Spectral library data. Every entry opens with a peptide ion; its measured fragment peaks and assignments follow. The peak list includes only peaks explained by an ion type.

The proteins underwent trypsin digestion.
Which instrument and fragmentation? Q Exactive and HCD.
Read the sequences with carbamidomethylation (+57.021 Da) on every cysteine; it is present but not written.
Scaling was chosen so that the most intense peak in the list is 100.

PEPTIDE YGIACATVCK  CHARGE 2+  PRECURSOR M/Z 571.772
84.081(10%) = imm K-17
86.097(100%) = imm L/I
129.102(14%) = y1-18
130.086(6%) = y1-17
133.043(6%) = imm C(cam)
136.076(57%) = imm Y
143.118(5%) = internal GI-28
145.097(2%) = internal AT-28
147.113(11%) = y1
157.133(3%) = internal IA-28
171.113(3%) = internal GI
173.092(2%) = internal AT
185.128(2%) = internal IA
193.097(5%) = a2
201.123(1%) = internal TV
204.080(2%) = internal AC-28
221.092(19%) = b2
232.075(4%) = internal AC
242.150(2%) = internal GIA
260.106(1%) = internal VC
289.133(2%) = y2-18
290.116(2%) = y2-17
303.112(1%) = internal ACA
307.143(21%) = y2
315.112(3%) = internal CAT-18
333.122(2%) = internal CAT
334.176(6%) = b3
369.667(2%) = y6^2
404.159(2%) = internal ACAT
406.212(6%) = y3
507.259(6%) = y4
578.297(7%) = y5
738.327(12%) = y6
809.364(20%) = y7
922.448(2%) = y8
979.469(5%) = y9
How sure: confident, 99%

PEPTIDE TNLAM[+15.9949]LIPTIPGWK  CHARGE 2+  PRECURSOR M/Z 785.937
129.102(4%) = y1-18
147.113(4%) = y1
155.081(3%) = internal PG
159.091(9%) = imm W
181.097(3%) = internal PT-18
188.103(3%) = a2
199.071(2%) = b2-17
199.107(2%) = internal PT
216.098(50%) = b2
219.079(6%) = internal AM[+15.9949]
228.134(3%) = internal NL
233.131(2%) = internal M[+15.9949]L-28
261.126(5%) = internal M[+15.9949]L
268.165(2%) = internal IPG
294.181(5%) = internal IPT-18
299.171(2%) = internal NLA
311.170(3%) = b3-18
312.191(3%) = internal IPT
329.181(22%) = b3
332.163(15%) = internal LAM[+15.9949]
333.191(8%) = y2
341.160(10%) = internal PGW
374.210(7%) = internal M[+15.9949]LI
383.191(3%) = b4-17
390.213(5%) = y3
400.218(8%) = b4
445.247(7%) = internal LAM[+15.9949]L
469.256(4%) = y4-18
487.266(100%) = y4
529.243(4%) = b5-18
530.226(4%) = b5-17
547.253(6%) = b5
596.339(5%) = b6-64
600.349(5%) = y5
632.341(3%) = a6
642.326(3%) = b6-18
643.307(4%) = b6-17
652.344(3%) = internal PTIPGW
660.337(8%) = b6
709.424(3%) = b7-64
773.421(3%) = b7
780.439(2%) = y7-18
798.449(58%) = y7
911.533(13%) = y8
1024.617(7%) = y9
1107.655(5%) = y10-64
1171.659(4%) = y10
1178.693(3%) = y11-64
1242.691(5%) = y11
How sure: confident, 99%

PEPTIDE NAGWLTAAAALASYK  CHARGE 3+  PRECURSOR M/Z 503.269
115.087(44%) = internal AA-28
129.102(37%) = y1-18
130.086(25%) = y1-17
136.075(43%) = imm Y
143.081(54%) = internal AA
145.097(16%) = internal TA-28
147.112(56%) = y1
157.133(33%) = internal AL-28
158.092(79%) = a2
159.091(58%) = imm W
169.060(14%) = b2-17
173.092(15%) = internal TA
185.128(31%) = internal AL
186.087(76%) = b2
214.118(35%) = internal AAA
215.139(13%) = internal LT
216.113(20%) = internal GW-28
243.108(30%) = b3
244.107(55%) = internal GW
254.149(12%) = internal LAS-18
256.165(25%) = internal AAL
272.160(13%) = internal LAS
285.155(11%) = internal AAAA
291.168(9%) = y5^2
310.175(55%) = y2
315.144(14%) = internal AGW
327.202(13%) = internal AAAL
397.207(79%) = y3
401.193(15%) = a4
429.187(23%) = b4
450.234(13%) = y4-18
468.244(100%) = y4
542.271(14%) = b5
581.328(70%) = y5
625.308(23%) = b6-18
652.365(83%) = y6
696.345(12%) = b7-18
697.329(12%) = b7-17
714.354(11%) = b7
723.402(77%) = y7
768.366(10%) = b8-17
794.438(43%) = y8
865.475(24%) = y9
966.523(14%) = y10
How sure: confident, 99%

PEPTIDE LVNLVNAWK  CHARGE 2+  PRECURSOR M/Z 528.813
84.081(8%) = imm K-17
86.097(100%) = imm L/I
87.056(5%) = imm N
129.102(11%) = y1-18
130.086(5%) = y1-17
147.112(9%) = y1
158.092(1%) = internal NA-28
159.091(7%) = imm W
185.164(73%) = a2
186.087(2%) = internal NA
186.123(2%) = internal VN-28
200.139(10%) = internal NL-28
213.159(20%) = b2
214.118(7%) = internal VN
228.134(7%) = internal NL
258.123(1%) = internal AW
285.155(5%) = internal VNA
327.202(14%) = b3
333.191(10%) = y2
372.165(3%) = internal NAW
398.239(1%) = internal LVNA
404.228(6%) = y3
441.245(2%) = internal NLVN
501.244(2%) = y4-17
518.271(11%) = y4
617.339(11%) = y5
730.423(5%) = y6
827.439(3%) = y7-17
844.465(20%) = y7
943.532(3%) = y8
How sure: confident, 99%